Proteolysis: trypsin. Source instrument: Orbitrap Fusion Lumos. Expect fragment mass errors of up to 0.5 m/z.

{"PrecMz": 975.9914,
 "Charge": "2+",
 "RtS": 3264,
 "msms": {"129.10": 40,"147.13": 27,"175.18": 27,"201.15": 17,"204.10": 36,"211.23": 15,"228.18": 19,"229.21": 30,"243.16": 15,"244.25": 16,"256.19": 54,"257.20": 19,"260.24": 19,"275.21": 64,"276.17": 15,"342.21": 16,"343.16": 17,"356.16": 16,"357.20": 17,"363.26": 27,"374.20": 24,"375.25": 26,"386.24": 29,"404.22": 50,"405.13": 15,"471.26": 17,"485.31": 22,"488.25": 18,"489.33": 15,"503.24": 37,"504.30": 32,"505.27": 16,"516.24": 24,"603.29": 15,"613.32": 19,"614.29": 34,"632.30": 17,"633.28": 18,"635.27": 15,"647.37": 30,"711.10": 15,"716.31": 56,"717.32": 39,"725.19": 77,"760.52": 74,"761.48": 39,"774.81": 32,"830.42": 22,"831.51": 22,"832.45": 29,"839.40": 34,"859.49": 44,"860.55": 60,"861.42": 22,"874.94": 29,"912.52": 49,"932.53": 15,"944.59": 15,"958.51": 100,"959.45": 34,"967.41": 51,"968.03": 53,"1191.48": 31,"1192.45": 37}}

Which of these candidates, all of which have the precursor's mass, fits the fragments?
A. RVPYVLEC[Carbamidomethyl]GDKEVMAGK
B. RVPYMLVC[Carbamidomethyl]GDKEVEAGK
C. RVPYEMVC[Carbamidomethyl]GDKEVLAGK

Option: B; peptide: RVPYMLVC[Carbamidomethyl]GDKEVEAGK. A count of matched b and y ions gives 7 for A, 16 for B and 7 for C.

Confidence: 0.99
Interpreted peaks: 129.10 [a1]; 147.13 [y1]; 204.10 [y2]; 228.18 [a2]; 256.19 [b2]; 275.21 [y3]; 386.24 [y4-18]; 404.22 [y4]; 405.13 [y4 M+1]; 485.31 [y5-18]; 488.25 [a4]; 503.24 [y5]; 516.24 [b4]; 632.30 [y6]; 647.37 [b5]; 760.52 [y7 or b6]; 859.49 [b7]; 932.53 [y9]; 1191.48 [y11]